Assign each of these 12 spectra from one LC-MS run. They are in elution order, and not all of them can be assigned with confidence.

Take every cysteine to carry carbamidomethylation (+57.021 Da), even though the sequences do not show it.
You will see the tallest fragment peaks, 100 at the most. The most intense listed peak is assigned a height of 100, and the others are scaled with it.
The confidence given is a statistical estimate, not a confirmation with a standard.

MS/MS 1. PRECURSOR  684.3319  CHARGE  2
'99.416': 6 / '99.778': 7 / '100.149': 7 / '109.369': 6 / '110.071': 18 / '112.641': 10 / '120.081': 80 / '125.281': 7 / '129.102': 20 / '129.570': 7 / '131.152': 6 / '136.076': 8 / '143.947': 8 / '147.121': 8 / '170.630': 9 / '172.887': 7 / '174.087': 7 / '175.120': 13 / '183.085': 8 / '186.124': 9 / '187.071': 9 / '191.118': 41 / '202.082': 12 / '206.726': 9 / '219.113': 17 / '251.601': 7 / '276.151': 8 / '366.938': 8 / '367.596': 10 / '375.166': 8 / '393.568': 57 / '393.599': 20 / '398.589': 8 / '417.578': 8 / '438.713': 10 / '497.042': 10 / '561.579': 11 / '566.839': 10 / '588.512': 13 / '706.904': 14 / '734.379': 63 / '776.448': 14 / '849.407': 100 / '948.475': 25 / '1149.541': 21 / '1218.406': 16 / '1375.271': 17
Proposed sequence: FASNVDTNTGVSR, 90%
Backbone bonds with an ion: 5 of 12 | Protein match: CCR4-NOT transcription complex subunit 1 (A0A5K4F2V8) | Position in protein: 986-998 | Order not fixed by the main ion series: F1-A2, S3-N4, T7-S12
Annotated peaks: 849.407: y8, 120.081: F immonium, 734.379: y7, 191.118: a2, 948.475: y9, 1149.541: y11, 219.113: b2, 175.120: y1, 202.082: int. SN, 174.087: int. SN-CO

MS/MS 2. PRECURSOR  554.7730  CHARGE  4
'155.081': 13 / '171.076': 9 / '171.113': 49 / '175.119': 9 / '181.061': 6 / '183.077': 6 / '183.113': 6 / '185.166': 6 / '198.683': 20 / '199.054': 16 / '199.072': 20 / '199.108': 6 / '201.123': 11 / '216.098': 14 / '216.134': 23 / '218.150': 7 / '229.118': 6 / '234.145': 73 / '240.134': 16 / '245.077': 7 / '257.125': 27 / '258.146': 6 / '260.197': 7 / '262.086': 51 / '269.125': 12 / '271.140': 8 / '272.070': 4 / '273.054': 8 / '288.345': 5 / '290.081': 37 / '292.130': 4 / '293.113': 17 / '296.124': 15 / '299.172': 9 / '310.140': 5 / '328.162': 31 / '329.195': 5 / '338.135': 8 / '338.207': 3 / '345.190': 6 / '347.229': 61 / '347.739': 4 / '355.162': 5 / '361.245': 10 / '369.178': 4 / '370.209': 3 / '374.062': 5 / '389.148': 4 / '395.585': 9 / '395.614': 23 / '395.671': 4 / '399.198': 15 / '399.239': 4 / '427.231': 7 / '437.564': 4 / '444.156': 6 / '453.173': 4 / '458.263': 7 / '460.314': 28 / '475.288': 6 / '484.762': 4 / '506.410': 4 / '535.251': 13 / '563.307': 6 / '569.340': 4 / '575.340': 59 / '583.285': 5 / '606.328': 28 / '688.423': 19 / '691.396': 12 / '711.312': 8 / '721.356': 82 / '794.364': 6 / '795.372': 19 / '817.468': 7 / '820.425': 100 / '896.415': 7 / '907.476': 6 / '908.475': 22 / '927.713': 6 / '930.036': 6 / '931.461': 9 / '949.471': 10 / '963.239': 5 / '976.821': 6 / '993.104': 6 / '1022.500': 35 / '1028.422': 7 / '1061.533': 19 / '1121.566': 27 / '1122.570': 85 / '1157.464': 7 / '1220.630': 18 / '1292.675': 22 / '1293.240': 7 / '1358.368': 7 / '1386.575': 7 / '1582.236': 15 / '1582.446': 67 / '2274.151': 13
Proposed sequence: NEKPGGGSNGEKEDELDILSK, 90%
Backbone bonds with an ion: 8 of 20 | Protein match: Heterogeneous nuclear ribonucleoprotein l (Hnrnp l), putative (A0A3Q0KBW8) | Position in protein: 645-665 | Order not fixed by the main ion series: N1-G6, G7-K12, E13-D14, S20-K21
Annotated peaks: 234.145: y2, 347.229: y3, 575.340: y5, 460.314: y4, 216.134: y2-H2O, 1061.533: y9, 688.423: y6, 216.098: a2, 817.468: y7, 355.162: b3-NH3, 583.285: b6
Further peaks fit a co-eluting peptide: CEVDMNTLK/2 at m/z 555.25, with 260.197: y2, 290.081: b2, 361.245: y3, 389.148: b3, 475.288: y4, 606.328: y5, 721.356: y6, 820.425: y7, 949.471: y8

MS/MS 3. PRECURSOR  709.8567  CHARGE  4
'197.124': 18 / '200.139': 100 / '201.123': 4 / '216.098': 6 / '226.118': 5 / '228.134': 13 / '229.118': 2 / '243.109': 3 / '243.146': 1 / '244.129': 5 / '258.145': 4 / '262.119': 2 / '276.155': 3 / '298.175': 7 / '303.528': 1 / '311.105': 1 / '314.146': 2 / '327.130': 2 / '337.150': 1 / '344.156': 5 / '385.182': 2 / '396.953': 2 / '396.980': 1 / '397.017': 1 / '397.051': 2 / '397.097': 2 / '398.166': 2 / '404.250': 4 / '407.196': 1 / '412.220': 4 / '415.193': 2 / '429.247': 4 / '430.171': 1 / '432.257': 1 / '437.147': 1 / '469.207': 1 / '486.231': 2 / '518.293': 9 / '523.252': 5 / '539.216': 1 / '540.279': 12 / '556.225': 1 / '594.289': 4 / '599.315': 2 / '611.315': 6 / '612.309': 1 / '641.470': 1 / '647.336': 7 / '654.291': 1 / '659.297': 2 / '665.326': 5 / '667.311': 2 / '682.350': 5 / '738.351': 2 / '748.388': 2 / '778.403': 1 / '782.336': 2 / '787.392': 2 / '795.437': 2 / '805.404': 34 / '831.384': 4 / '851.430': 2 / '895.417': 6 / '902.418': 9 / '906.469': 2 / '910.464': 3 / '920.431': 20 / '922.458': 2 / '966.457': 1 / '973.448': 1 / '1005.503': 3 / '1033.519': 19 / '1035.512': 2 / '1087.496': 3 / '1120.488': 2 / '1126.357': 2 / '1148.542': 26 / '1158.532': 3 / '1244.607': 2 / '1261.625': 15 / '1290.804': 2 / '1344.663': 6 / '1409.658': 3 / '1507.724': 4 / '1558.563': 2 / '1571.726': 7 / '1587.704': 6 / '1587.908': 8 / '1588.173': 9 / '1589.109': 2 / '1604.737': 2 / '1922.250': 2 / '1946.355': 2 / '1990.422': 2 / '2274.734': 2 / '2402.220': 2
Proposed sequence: NIPVTNQAAIDKYM(+15.99)IDLDGTENKEK, 99%
Backbone bonds with an ion: 13 of 24 | Protein match: Enolase (ENO, Q27877) | Position in protein: 81-105 | Order not fixed by the main ion series: N1-I2, P3-Q7, A8-K12, Y13-M14, E24-K25
Annotated peaks: 200.139: a2, 805.404: y7, 1148.542: y10, 920.431: y8, 1033.519: y9, 1261.625: y11, 228.134: b2, 540.279: int. PVTNQ, 518.293: y4, 902.418: y8-H2O, 298.175: int. PVT, 1571.726: y13, 647.336: y5, 611.315: int. PVTNQA, 1344.663: y12-CH4SO, 216.098: int. TN, 344.156: int. TNQ, 244.129: int. DK, 258.145: y2-H2O, 1507.724: y13-CH4SO, 201.123: int. VT, 412.220: int. PVTN, 404.250: y3, 243.109: int. NQ, 276.155: y2, 385.182: int. NQAA, 229.118: int. ID, 415.193: int. TNQA, 1035.512: y18++, 787.392: y7-H2O, 314.146: int. NQA, 1244.607: y11-NH3, 748.388: y6, 407.196: int. DKY, 243.146: int. NK, 539.216: int. YM(+15.99)ID, 311.105: int. YM(+15.99)

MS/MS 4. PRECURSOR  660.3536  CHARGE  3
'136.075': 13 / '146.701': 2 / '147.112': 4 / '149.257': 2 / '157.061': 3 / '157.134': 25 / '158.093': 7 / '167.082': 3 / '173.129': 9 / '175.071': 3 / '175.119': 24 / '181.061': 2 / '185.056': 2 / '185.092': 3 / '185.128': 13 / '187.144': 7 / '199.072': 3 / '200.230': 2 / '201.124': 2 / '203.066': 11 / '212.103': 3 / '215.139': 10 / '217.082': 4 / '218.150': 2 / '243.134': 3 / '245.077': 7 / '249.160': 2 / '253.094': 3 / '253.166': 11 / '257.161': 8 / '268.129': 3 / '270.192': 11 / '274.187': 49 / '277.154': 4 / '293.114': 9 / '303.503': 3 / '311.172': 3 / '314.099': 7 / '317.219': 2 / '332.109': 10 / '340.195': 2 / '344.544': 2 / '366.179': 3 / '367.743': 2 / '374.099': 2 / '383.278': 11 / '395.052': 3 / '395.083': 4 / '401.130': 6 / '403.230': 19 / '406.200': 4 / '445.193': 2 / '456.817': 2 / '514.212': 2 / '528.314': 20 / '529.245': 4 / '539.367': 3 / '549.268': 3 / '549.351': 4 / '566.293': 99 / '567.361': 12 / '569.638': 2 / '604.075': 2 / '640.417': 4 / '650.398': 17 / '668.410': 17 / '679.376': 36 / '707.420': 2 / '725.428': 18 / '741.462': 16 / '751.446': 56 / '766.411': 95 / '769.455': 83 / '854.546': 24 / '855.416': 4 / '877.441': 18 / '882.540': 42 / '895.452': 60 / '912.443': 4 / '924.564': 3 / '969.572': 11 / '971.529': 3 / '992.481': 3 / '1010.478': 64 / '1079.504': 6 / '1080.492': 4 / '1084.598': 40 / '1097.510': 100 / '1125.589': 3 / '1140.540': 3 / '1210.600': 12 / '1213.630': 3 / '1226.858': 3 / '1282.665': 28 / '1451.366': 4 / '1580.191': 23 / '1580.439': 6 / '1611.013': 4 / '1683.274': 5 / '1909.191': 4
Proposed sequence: LRLPSTTLSDESIYEVR, 99%
Backbone bonds with an ion: 14 of 16 | Order not fixed by the main ion series: L1-R2, P4-S5
Annotated peaks: 1097.510: y9, 566.293: y4, 766.411: y6, 769.455: b7, 1010.478: y8, 895.452: y7, 751.446: b7-H2O, 274.187: y2, 882.540: b8, 1084.598: b10, 679.376: y5, 1282.665: b12-H2O, 175.119: y1, 854.546: a8, 403.230: y3, 877.441: y7-H2O, 650.398: b6-H2O, 668.410: b6, 741.462: a7, 136.075: Y immonium, 567.361: b5, 1210.600: y10, 969.572: b9, 253.166: b2-NH3, 270.192: b2, 203.066: int. SD, 383.278: b3, 215.139: int. TL, 332.109: int. SDE, 173.129: int. LS-CO, 293.114: int. YE, 257.161: y2-NH3, 187.144: int. TL-CO, 245.077: int. DE, 158.093: y1-NH3, 314.099: int. SDE-H2O, 1079.504: y9-H2O, 549.351: b5-H2O, 1080.492: y9-NH3, 277.154: int. IY, 217.082: int. ES, 406.200: int. IYE, 640.417: a6, 185.092: int. PS, 199.072: int. ES-H2O, 167.082: int. PS-H2O, 175.071: int. SD-CO, 539.367: a5, 201.124: int. LS, 249.160: int. IY-CO, 445.193: int. LSDE, 185.056: int. SD-H2O, 340.195: y5++

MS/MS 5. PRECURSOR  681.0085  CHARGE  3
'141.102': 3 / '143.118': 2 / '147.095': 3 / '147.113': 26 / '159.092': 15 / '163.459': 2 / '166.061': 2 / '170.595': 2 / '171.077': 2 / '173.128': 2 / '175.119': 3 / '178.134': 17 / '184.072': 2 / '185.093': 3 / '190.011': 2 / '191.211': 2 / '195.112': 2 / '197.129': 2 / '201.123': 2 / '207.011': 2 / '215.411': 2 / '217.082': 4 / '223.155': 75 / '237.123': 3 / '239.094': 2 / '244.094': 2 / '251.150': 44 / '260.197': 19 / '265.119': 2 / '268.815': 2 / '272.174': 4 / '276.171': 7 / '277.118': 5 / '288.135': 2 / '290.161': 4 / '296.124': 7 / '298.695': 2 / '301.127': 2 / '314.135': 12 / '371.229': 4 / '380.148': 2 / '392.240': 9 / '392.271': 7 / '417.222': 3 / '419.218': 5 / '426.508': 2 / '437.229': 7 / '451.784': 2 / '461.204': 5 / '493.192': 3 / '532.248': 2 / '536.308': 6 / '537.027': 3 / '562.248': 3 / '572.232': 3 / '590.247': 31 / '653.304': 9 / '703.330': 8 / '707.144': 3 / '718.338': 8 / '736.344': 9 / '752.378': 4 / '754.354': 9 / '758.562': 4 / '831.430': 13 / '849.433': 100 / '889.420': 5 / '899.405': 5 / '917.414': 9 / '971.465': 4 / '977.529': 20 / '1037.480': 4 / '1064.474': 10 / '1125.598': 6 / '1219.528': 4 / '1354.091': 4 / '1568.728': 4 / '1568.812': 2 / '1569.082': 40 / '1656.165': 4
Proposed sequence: HIWTDTYFKPSEFEIK, 99%
Backbone bonds with an ion: 11 of 15 | Protein match: Dolichyl-diphosphooligosaccharide--protein glycosyltransferase subunit 2 (G4LWX4) | Position in protein: 313-328 | Order not fixed by the main ion series: H1-I2, T4-D5, S11-E12, F13-E14
Annotated peaks: 849.433: y7, 223.155: a2, 251.150: b2, 590.247: int. PSEFE, 147.113: y1, 977.529: y8, 260.197: y2, 159.092: W immonium, 831.430: y7-H2O, 314.135: int. PSE, 1064.474: b8, 653.304: b5, 736.344: b6-H2O, 754.354: b6, 917.414: b7, 703.330: int. PSEFEI, 276.171: int. FK, 437.229: b3, 296.124: int. PSE-H2O, 536.308: y4, 277.118: int. EF, 889.420: a7, 899.405: b7-H2O, 461.204: int. PSEF, 419.218: b3-H2O, 371.229: y3-H2O, 217.082: int. TD, 752.378: y6, 185.093: int. PS, 493.192: int. SEFE, 237.123: int. TY-CO, 288.135: int. WT, 380.148: int. DTY, 265.119: int. TY

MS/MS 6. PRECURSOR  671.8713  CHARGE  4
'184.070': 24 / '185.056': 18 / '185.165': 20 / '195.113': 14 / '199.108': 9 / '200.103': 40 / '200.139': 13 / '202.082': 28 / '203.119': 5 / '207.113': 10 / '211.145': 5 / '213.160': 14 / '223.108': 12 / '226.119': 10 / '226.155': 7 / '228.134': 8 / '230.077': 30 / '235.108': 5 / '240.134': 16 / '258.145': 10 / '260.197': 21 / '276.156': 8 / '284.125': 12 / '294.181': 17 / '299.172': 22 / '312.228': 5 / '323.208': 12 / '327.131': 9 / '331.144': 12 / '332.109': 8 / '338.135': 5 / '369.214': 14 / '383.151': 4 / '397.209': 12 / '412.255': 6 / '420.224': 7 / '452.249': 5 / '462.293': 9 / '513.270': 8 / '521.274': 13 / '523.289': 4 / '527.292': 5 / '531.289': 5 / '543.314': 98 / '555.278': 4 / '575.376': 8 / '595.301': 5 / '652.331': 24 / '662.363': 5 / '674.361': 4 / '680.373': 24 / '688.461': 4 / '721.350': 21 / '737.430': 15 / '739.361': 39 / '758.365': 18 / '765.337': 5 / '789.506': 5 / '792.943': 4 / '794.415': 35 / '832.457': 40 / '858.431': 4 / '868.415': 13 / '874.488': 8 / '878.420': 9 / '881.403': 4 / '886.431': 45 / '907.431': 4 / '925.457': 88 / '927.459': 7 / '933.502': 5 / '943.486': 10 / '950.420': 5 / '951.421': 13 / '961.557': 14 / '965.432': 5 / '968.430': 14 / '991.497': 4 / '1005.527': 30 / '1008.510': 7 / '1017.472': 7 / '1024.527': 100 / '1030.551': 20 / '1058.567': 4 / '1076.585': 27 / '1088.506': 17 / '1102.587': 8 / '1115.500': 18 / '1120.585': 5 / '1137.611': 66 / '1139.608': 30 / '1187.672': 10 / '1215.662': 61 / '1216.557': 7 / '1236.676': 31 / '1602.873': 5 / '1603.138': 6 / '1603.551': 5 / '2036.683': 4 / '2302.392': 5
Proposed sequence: LRAGEPLHMPIPITGAPTPTITWSK, 90%
Backbone bonds with an ion: 11 of 24 | Order not fixed by the main ion series: L1-E5, P6-L7, P12-A16, P19-I21, W23-K25
Annotated peaks: 1215.662: b11, 832.457: y7, 1005.527: b9, 1030.551: y9, 737.430: b7, 369.214: b7++, 521.274: y4, 1187.672: a11, 1102.587: b10, 874.488: b8, 420.224: y3, 933.502: y8, 527.292: b5
Further peaks fit a co-eluting peptide: NDPPKEAESFMAQVIVMNHPGEIK/4 at m/z 671.08, with 230.077: b2, 260.197: y2, 327.131: b3, 543.314: y5, 680.373: y6, 794.415: y7, 881.403: b8, 925.457: y8, 968.430: b9, 1024.527: y9, 1115.500: b10, 1137.611: y10, 1236.676: y11

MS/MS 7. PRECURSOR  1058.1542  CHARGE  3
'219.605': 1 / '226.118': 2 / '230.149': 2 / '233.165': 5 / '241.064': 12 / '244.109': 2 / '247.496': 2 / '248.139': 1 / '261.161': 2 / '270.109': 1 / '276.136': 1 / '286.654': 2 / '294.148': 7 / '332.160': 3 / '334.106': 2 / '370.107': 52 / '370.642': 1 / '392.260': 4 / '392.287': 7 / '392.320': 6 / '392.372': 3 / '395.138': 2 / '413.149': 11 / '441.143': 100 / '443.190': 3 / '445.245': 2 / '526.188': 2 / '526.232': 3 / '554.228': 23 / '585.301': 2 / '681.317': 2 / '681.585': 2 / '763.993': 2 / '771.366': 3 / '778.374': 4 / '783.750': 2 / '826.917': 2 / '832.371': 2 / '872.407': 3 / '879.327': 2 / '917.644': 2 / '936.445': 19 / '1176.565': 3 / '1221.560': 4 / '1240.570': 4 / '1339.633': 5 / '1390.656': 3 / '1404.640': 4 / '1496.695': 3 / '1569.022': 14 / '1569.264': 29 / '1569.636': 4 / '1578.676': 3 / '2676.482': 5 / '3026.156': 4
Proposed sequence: LFTGYSYVM(+15.99)GGGVDDLVSMDLGTPSSCLSK, 45%; alternatively LFTGYSYVMGGGVDDLVSM(+15.99)DLGTPSSCLSK, 10%
Positional isomers that this scan does not fully resolve.
Annotated peaks for the first candidate: 936.445: y9, 233.165: a2, 778.374: y7, 332.160: y6-H2O++, 1578.676: b15, 832.371: b7, 681.317: y6, 261.161: b2

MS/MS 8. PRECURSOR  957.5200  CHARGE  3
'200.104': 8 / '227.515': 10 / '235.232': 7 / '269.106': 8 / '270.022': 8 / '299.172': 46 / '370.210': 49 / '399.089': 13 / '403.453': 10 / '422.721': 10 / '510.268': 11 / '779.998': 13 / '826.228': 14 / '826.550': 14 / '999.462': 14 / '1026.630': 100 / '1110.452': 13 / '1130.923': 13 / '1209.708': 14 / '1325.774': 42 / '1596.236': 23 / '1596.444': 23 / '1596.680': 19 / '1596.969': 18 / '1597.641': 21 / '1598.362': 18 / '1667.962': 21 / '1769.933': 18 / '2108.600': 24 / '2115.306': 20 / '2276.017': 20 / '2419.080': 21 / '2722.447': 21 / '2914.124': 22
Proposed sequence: AVQAVSAAFEGATGTALGEIPLIEASIRK, 60%
Annotated peaks: 1026.630: y9, 370.210: b4, 299.172: b3, 1325.774: y12, 1667.962: y16

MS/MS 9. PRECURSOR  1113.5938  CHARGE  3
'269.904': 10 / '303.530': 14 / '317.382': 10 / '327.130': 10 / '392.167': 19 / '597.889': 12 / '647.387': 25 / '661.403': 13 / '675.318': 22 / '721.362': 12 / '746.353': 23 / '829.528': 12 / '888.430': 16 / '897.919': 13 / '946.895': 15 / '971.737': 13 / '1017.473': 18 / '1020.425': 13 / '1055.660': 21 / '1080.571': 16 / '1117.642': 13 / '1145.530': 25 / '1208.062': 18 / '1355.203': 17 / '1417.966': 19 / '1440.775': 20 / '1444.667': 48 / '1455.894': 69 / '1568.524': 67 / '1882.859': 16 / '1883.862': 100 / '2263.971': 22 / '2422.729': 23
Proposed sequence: KPLPPQPLLAVSTIPDNIDALQEAAAGEGWAR, 90%
Backbone bonds with an ion: 9 of 31 | Protein match: LLGL domain-containing protein (A0A5K4F378) | Position in protein: 794-825 | Order not fixed by the main ion series: K1-Q6, P7-A10, V11-I14, P15-I18, D19-L21, G27-R32
Annotated peaks: 1883.862: y18, 1455.894: b14, 1444.667: y14, 1145.530: y11, 746.353: y7, 675.318: y6, 1055.660: b10, 1017.473: y10, 888.430: y9, 661.403: b6, 327.130: int. PDN

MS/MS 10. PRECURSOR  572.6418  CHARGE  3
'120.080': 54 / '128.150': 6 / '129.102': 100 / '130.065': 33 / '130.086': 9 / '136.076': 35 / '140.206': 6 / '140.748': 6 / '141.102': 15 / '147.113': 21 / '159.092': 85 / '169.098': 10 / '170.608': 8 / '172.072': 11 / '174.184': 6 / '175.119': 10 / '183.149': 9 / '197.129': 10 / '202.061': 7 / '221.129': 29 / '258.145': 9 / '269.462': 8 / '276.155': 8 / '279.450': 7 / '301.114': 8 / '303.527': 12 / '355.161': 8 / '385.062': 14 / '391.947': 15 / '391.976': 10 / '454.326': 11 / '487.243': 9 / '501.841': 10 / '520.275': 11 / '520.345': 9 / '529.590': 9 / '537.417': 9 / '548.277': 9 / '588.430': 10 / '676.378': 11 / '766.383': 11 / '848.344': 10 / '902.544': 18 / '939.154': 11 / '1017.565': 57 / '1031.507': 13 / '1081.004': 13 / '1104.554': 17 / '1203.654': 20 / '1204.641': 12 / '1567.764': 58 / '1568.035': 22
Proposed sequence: VNGELWDLLRPFEK, 99%
Backbone bonds with an ion: 7 of 13 | Order not fixed by the main ion series: V1-L5, P11-F12
Annotated peaks: 129.102: y1-H2O, 159.092: W immonium, 1017.565: y8, 120.080: F immonium, 147.113: y1, 1203.654: y9, 902.544: y7, 520.275: y4, 676.378: y5, 130.086: y1-NH3, 258.145: y2-H2O, 301.114: int. NGE, 276.155: y2

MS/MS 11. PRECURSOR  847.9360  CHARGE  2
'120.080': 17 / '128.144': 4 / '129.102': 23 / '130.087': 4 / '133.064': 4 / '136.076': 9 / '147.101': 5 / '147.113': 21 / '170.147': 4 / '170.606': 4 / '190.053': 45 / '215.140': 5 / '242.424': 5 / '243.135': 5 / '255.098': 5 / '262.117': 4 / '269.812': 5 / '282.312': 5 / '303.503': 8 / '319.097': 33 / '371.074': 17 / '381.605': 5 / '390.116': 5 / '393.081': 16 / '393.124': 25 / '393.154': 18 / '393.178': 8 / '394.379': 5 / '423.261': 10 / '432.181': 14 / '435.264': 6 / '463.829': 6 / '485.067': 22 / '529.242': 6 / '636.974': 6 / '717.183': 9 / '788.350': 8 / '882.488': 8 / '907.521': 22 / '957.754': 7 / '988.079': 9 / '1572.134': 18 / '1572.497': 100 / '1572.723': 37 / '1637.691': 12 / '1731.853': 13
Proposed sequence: (+42.01)-M(+15.99)ELENIVANTVYIK, 90%
Backbone bonds with an ion: 6 of 13 | Protein match: G protein-coupled receptor kinase (A0A3Q0KKL4) | Position in protein: 1-14 | Order not fixed by the main ion series: E4-I6, V7-V11, Y12-I13
Annotated peaks: 190.053: b1, 319.097: b2, 129.102: y1-H2O, 907.521: y8, 147.113: y1, 432.181: b3, 423.261: y3, 136.076: Y immonium, 788.350: b6, 255.098: b2-CH4SO, 130.087: y1-NH3

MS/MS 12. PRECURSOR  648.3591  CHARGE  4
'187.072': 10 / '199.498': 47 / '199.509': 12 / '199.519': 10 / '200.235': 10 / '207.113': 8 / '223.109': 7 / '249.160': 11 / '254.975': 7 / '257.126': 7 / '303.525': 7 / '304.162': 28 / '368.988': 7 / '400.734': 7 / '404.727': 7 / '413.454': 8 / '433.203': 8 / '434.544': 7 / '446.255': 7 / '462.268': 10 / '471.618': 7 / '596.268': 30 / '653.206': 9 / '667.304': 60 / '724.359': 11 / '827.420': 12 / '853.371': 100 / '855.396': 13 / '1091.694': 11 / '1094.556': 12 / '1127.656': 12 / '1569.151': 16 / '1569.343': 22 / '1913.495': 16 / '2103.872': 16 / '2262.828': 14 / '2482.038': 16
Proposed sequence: IKGLVQPTRLLLEYLGEAYEER, 60%
Annotated peaks: 853.371: y7, 667.304: y5, 596.268: y4, 304.162: y2, 433.203: y3

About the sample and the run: Sample from Schistosoma mansoni. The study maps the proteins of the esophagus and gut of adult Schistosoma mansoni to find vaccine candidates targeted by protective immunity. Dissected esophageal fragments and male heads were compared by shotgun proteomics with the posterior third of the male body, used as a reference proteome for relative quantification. The protease here was trypsin.